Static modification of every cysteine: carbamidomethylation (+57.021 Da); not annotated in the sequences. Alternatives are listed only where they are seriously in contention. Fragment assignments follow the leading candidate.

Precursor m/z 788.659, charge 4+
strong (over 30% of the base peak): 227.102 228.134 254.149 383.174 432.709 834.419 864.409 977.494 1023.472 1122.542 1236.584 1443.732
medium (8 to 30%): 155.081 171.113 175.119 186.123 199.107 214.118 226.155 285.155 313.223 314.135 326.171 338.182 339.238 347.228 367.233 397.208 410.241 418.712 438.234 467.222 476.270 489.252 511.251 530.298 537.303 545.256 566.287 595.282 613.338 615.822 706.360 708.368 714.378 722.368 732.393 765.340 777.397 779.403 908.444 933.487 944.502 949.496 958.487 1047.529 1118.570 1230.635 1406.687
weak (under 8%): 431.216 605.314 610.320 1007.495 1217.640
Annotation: 347.228 (y3 +SLK), 476.270 (y4 +E), 605.314 (y5 +E), 706.360 (y6 +T), 777.397 (y7 +A), 834.419 (y8 +G), 933.487 (y9 +V), 1047.529 (y10 +N), 1118.570 (y11 +A), 1217.640 (y12 +V), 1443.732 (y14 +PE), 722.368 (y14(2+)), 431.216 (b4), 545.256 (b5 +N), 765.340 (b7 +YG), 383.174 (b7(2+)), 864.409 (b8 +V), 432.709 (b8(2+)), 977.494 (b9 +I), 489.252 (b9(2+)), 566.287 (b11(2+) +PG), 1230.635 (b12 +V), 615.822 (b12(2+)), 314.135 (b3-18), 949.496 (a9), 155.081 (internal PG), 171.113 (internal VA), 186.123 (internal VN-28), 199.107 (internal TP), 214.118 (internal VN), 227.102 (internal PE), 228.134 (internal VGA), 254.149 (internal PGV), 285.155 (internal VAN), 326.171 (internal PEV), 367.233 (internal GVIP), 397.208 (internal PEVA), 511.251 (internal PEVAN), 530.298 (internal PGVIY), 610.320 (internal PEVANV)
Matches:
1. HGHVNYGVIPGVIYTTPEVANVGATEESLK	near certain
Molecular formula: C141H219N37O45 | Theoretical neutral mass: 3150.5986 Da | Intensity explained: 66% | From protein: Dihydrolipoyl dehydrogenase (lpdA, Q5LXD1) | Order taken from the database: H1-V4, Y6-G7, P10-G11, I13-T16, P17-E18, S28-K30

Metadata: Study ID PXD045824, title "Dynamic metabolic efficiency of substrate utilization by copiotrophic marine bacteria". Organisms in this study: Alteromonas macleodii and Ruegeria pomeroyi DSS-3. Recorded for this sample: strain: DSS-3; material: cells; medium: acetate. The protease here was trypsin. Measurements were performed with Orbitrap Fusion as the instrument.